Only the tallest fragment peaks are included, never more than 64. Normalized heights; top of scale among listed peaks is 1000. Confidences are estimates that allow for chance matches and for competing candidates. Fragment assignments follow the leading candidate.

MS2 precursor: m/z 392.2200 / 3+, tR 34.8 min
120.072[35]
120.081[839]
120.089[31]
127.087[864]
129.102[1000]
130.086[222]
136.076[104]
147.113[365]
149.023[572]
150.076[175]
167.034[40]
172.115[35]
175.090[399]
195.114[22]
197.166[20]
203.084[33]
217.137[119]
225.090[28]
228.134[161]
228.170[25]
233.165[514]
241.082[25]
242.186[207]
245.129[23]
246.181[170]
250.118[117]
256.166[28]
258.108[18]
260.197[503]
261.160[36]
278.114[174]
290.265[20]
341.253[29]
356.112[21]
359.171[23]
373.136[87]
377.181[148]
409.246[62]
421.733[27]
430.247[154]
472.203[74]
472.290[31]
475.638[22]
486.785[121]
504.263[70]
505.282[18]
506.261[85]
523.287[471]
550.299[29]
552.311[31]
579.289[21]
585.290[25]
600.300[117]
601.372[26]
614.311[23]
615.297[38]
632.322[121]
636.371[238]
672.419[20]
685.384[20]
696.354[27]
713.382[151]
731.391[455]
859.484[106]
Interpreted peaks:
y1 147.113
y2 260.197
y4 504.263
y5 632.322
y6 731.391
y7 859.484
y7²⁺ 430.247
y8²⁺ 486.785
y9²⁺ 552.311
b2 203.084
y1-H2O 129.102
y1-NH3 130.086
y2-H2O 242.186
y5-H2O 614.311
y5-NH3 615.297
y6-H2O 713.382
y7-NH3²⁺ 421.733
b9-NH3²⁺ 506.261
a2 175.090
LKV internal 341.253
QED internal 373.136
VQED internal 472.203
MLKV internal 472.290
Leading candidate: AMLKVQEDIK, almost certain, 99%
Calculated monoisotopic mass: 1173.6427 Da; Mass error: -3.9 ppm; Bond coverage: 8 of 9; Protein: Nucleoporin p58/p45 (NUP58, Q9BVL2); Protein positions: 279-288; Species: Homo sapiens; Measured neutral mass: 1173.638 Da; Stretches of unproven order: E7-D8

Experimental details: The sample derives from Homo sapiens. The digesting enzyme was trypsin. Fragmentation: HCD.